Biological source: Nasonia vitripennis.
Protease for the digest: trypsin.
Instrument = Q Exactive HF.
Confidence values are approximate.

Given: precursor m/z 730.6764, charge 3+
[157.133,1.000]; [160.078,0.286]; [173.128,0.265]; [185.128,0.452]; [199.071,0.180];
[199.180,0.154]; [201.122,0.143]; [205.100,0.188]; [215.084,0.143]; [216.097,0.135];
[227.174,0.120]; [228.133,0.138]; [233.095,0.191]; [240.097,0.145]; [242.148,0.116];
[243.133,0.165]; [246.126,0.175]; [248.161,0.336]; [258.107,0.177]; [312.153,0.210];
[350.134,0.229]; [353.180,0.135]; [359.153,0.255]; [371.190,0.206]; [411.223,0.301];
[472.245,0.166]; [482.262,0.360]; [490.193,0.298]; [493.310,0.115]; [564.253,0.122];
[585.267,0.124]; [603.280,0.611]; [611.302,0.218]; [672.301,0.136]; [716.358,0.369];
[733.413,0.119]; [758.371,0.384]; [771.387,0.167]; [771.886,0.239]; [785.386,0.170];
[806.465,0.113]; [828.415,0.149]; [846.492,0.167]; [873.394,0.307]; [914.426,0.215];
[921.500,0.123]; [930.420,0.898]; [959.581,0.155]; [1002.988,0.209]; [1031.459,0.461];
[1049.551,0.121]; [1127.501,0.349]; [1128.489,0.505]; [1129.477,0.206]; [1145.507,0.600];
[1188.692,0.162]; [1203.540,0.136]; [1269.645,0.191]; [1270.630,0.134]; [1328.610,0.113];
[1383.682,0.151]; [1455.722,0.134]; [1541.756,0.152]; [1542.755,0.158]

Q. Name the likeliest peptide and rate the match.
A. MTEQLIESINTGDFEAYTK
How sure: 0.90

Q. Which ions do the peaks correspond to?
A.
  173.13 internal SI-CO
  199.18 internal LI-CO
  201.12 internal SI
  205.10 a_2
  215.08 b_2-H2O
  216.10 internal NT
  227.17 internal LI
  228.13 internal IN
  233.10 b_2
  240.10 internal EQ-H2O
  242.15 internal QL
  243.13 internal IE
  248.16 y_2
  258.11 internal EQ
  359.15 internal TEQ
  411.22 y_3
  482.26 y_4
  490.19 b_4
  564.25 y_10-H2O++
  585.27 b_5-H2O
  603.28 b_5
  611.30 y_5
  716.36 b_6
  758.37 y_6
  873.39 y_7
  914.43 b_8-H2O
  930.42 y_8
  1031.46 y_9
  1127.50 y_10-H2O
  1128.49 y_10-NH3
  1145.51 y_10
  1328.61 y_12-NH3
Apparently also in the isolation window: AIADYLSANGYQDALEAFKK, 3+, precursor 730.04. Ions: b_2 185.13, b_4 371.19, y_4 493.31, y_8 921.50, y_11 1269.65, y_12 1383.68, y_14 1541.76